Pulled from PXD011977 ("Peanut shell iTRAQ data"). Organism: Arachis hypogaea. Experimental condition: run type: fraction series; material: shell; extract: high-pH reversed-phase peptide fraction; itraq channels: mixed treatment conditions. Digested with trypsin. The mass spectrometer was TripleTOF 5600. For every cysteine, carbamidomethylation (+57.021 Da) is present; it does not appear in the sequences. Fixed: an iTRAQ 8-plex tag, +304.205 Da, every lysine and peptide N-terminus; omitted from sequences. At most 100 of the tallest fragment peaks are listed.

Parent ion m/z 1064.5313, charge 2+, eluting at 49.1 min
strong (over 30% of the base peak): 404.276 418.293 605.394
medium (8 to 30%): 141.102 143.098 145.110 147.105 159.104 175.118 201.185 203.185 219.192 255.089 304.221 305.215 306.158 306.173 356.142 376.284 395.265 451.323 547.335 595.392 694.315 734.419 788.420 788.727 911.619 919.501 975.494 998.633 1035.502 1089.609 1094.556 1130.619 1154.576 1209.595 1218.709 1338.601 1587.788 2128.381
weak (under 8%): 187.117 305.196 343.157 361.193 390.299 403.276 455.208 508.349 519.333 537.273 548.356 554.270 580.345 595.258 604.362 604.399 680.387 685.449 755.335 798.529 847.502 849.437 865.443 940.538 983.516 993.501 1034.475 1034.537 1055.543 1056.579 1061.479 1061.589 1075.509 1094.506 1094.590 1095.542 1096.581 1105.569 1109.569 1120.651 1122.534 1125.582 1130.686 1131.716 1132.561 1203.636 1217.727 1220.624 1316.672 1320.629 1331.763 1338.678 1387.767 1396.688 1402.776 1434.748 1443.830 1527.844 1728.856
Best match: LEGWEDSVTIVSSDMR
Certainty: 99%
Elemental formula: C84[13C]7H146N23[15N]O32S; Explained intensity: 21%; Bonds covered: 11 of 15; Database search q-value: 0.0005; Neutral mass: 2127.048 Da
Annotation:
y(1)+ +R	175.12
y(2)+ +M	306.16
y(5)+ +SSD	595.26
y(6)+ +V	694.32
y(10)+	1094.56
y(11)+ +D	1209.60
y(12)+ +E	1338.60
b(1)+ +L	418.29
b(2)+ +E	547.34
b(3)+ +G	604.36
b(5)+ +WE	919.50
b(8)+ +DSV	1220.62
b(10)+ +TI	1434.75
y(12)-H2O+	1320.63
a(1)+	390.30
prec-H2O++	1055.54
tag ion	305.22